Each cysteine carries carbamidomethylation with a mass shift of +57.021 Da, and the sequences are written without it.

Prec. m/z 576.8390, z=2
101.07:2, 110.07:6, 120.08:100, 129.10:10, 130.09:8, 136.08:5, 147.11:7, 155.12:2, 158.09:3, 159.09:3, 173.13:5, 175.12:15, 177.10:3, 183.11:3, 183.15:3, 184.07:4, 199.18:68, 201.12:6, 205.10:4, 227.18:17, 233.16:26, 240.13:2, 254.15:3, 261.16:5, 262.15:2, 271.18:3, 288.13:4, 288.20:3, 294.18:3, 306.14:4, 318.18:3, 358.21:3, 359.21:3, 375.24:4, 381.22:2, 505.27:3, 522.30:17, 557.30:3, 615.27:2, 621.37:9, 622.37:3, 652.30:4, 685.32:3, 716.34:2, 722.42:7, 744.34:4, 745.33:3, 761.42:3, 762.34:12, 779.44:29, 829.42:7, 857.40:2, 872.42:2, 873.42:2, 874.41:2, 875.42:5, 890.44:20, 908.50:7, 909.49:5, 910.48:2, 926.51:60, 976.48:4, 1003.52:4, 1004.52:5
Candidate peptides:
* LIFGTVFSLR (confident)
Mods: none
Elemental formula: C56H89N13O13
Monoisotopic mass: 1151.6703 Da
Precursor error: -5.9 ppm
Bond coverage: 8 of 9
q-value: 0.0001
Organism: Neurospora crassa
Neutral mass: 1151.663 Da
Stretches of unproven order: none
Annotated peaks:
ion	m/z
imm. F	120.08
y1-NH3	158.09
internal-TV-CO	173.13
y1	175.12
internal-FG-CO	177.10
internal-TV-H2O	183.11
a2	199.18
internal-TV	201.12
internal-FG	205.10
b2	227.18
internal-IF-CO	233.16
internal-IF	261.16
y2-NH3	271.18
internal-FGT-H2O	288.13
y2	288.20
internal-FGT	306.14
internal-IFG	318.18
y3-NH3	358.21
y3	375.24
y7-H2O++	381.22
y4-NH3	505.27
y4	522.30
y5	621.37
y6	722.42
y7-H2O	761.42
y7	779.44
y8-H2O	908.50
y8-NH3	909.49
y8	926.51

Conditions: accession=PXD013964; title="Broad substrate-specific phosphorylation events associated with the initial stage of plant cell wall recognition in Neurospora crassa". organism=Neurospora crassa. Sample conditions: strain: FGSC 2489; genotype: wild type; medium: Vogel's salts, pre-grown on 2% sucrose; treatment: glucomannodextrins; dose: 2 mM; time: 2 minute. The protease used was trypsin. Tandem mass spectra were obtained on Q Exactive.